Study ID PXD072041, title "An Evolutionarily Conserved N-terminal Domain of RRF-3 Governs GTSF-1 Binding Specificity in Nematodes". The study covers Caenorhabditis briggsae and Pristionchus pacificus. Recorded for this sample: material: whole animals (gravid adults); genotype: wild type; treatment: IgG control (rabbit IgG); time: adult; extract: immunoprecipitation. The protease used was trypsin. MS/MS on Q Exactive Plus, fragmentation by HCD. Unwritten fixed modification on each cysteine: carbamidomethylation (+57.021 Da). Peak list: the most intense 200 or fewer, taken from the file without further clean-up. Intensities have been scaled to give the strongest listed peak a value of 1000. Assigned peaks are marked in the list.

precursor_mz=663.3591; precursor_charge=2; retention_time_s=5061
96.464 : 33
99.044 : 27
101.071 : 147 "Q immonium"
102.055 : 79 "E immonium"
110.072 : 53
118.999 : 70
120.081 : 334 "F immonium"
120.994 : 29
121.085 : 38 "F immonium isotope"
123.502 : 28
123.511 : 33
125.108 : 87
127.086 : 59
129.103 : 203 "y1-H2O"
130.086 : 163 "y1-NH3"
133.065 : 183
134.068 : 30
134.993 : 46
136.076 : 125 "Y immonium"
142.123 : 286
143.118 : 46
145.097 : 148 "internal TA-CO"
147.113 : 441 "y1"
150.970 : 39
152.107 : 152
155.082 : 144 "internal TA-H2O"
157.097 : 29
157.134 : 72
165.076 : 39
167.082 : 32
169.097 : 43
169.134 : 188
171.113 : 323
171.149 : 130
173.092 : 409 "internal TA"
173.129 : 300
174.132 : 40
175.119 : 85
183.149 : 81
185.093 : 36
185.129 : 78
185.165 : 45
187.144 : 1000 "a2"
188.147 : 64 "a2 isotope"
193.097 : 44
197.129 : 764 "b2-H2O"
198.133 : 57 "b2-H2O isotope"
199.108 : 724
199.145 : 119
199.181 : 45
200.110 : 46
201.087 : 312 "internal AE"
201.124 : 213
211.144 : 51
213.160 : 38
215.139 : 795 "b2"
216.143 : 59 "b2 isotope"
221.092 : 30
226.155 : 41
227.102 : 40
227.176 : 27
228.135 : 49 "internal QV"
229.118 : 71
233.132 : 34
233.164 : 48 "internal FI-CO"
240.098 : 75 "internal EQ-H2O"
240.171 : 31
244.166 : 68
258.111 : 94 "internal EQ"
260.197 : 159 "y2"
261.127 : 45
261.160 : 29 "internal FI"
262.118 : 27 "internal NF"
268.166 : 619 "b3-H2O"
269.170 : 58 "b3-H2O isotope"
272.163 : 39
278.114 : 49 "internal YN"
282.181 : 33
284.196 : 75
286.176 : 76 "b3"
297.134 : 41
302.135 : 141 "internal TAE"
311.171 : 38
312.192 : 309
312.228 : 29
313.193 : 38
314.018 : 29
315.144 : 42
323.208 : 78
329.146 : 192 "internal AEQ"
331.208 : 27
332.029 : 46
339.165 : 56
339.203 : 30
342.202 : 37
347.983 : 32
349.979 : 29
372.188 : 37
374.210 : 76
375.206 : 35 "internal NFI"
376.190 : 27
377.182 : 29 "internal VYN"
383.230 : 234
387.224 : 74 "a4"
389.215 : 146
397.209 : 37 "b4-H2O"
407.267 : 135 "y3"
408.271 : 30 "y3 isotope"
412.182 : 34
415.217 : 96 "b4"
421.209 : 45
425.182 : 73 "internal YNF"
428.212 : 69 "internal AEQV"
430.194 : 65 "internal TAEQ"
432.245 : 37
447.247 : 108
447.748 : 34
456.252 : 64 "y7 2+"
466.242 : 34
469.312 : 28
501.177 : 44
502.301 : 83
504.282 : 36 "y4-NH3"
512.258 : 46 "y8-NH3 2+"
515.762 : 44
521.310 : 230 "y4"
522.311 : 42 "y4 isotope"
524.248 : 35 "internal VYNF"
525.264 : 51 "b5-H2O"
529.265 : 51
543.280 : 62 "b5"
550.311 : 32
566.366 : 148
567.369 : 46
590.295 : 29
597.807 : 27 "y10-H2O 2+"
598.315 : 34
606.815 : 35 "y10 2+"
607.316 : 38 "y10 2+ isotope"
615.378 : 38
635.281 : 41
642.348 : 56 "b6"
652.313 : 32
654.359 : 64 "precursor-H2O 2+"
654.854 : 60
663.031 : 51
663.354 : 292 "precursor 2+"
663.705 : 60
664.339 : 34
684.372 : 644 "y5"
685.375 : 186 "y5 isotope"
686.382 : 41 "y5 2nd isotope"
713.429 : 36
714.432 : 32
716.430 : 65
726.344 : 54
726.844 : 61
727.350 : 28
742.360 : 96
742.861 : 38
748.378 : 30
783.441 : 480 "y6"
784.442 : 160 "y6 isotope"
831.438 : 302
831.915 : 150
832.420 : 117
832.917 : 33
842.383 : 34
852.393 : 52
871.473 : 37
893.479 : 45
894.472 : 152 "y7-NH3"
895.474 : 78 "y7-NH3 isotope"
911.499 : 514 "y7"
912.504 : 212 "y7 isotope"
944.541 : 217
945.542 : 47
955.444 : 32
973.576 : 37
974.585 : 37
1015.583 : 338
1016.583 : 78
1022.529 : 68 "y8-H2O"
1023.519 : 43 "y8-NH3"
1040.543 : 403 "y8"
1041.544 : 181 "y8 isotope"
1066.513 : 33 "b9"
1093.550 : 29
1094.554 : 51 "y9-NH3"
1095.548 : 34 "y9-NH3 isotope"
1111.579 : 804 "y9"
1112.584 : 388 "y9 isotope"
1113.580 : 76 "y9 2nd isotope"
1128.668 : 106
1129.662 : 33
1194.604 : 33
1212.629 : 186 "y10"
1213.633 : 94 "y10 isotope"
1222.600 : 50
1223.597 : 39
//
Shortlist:
#1 LTAEQVYNFIK (prob. 99%)
Chemical formula: C62H96N14O18
Share of listed intensity explained: 59%
Bonds covered: 10 of 10
Organism: Pristionchus pacificus
Order not fixed by the main ion series: none